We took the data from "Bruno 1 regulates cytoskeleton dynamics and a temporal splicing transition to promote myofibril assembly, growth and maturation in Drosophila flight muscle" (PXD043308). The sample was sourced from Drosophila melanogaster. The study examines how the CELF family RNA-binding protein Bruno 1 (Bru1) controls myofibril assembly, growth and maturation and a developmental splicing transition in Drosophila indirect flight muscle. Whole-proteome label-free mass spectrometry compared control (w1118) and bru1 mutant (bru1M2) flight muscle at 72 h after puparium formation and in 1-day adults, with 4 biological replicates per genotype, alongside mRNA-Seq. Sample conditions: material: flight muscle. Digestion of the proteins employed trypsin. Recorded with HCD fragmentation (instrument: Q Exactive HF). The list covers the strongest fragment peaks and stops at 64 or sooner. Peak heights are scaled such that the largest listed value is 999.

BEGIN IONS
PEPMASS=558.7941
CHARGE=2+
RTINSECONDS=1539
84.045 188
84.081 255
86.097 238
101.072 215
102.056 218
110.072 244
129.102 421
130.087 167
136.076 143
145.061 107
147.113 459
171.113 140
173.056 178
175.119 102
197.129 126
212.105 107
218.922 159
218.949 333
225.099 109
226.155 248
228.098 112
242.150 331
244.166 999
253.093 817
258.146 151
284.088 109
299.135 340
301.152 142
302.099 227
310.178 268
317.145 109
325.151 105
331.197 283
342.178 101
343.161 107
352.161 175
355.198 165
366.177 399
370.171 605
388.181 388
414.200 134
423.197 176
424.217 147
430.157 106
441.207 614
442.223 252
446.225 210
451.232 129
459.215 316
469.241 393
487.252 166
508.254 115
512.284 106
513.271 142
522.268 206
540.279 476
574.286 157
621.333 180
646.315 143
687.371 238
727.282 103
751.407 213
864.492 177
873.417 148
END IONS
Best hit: DHLLQHEPK - 0.99
Mods: none
Chemical formula: C49H77N15O15
Theoretical neutral mass: 1115.5724 Da
Error: +1.2 ppm
Bonds covered: 4 of 8
Protein: GH08048p (Dmel\CG1774, Q9V9W4)
Residues: 86-94
Interpreted peaks:
147.113: y1 +K
244.166: y2 +P
751.407: y6
864.492: y7 +L
253.093: b2 +DH
366.177: b3 +L
873.417: b7
129.102: y1-H2O
130.087: y1-NH3
226.155: y2-H2O
355.198: y3-H2O
225.099: a2
508.254: int. LQHE
84.045: immonium E-H2O
84.081: immonium K-NH3
86.097: immonium L/I
101.072: immonium Q
102.056: immonium E
110.072: immonium H